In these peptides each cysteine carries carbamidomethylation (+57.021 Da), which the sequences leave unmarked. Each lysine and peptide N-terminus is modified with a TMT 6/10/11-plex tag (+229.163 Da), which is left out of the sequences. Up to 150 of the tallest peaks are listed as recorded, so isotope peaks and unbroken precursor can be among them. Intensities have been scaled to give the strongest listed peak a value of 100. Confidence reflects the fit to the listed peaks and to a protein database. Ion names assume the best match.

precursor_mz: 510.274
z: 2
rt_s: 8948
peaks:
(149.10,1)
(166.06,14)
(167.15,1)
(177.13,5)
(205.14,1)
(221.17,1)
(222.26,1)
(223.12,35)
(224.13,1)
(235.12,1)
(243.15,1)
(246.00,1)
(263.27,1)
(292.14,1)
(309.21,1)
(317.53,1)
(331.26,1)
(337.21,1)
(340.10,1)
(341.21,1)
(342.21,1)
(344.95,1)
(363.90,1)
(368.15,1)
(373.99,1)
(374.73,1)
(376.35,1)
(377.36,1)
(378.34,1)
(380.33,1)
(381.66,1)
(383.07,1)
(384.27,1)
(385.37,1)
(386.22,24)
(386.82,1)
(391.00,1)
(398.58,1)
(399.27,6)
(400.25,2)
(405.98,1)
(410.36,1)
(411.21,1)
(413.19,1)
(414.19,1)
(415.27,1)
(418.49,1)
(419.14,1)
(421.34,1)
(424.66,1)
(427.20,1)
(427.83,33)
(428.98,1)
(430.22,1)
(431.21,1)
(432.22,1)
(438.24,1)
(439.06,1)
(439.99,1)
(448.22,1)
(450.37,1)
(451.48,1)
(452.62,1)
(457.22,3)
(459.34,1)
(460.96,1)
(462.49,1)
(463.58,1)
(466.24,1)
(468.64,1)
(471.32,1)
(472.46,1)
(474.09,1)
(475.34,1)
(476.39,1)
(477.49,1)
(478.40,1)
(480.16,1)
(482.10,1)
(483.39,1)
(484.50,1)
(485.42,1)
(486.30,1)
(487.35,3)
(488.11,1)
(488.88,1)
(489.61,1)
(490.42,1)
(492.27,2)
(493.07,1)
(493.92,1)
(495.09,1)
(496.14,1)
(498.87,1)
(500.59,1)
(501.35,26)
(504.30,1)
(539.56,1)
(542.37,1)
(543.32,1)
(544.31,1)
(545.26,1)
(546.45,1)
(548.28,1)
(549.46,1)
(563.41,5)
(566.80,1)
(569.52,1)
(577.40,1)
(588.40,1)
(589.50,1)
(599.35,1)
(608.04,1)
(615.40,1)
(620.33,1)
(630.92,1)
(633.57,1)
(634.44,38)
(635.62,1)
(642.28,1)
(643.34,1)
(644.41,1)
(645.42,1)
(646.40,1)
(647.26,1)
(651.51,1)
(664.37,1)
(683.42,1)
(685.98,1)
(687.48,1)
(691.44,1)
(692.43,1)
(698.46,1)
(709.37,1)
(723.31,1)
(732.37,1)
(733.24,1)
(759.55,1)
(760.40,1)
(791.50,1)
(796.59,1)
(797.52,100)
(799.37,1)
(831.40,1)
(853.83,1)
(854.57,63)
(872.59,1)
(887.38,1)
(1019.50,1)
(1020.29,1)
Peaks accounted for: 166.06: y1, 223.12: y2, 386.22: y3, 457.22: y4, 501.35: parent-H2O 2+, 563.41: b3, 634.44: b4, 635.62: b4 isotope, 797.52: b5, 854.57: b6
Suggested sequence: GIYAYGF
ID confidence: 99%
Modified residues: only the fixed ones
Formula: C48[13C]4H71N8[15N]O12
Explained intensity: 78%
Neutral mass: 1018.533 Da
Order not fixed by the main ion series: G1-Y3

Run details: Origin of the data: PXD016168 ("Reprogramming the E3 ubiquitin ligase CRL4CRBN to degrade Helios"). Biological source: Homo sapiens. Experimental condition: run type: fraction series; strain: Jurkat; material: cells; health: T-cell acute lymphoblastic leukemia cell line; time: 4 hours; tmt channels: vehicle (DMSO) x3, ALV1 1 µM, ALV2 1 µM; fraction: 11. Proteins were subjected to digestion with trypsin. Mass spectrometer: Orbitrap Fusion Lumos. Fragmentation method: CID. MS2 resolution: low (0.5 m/z tolerance).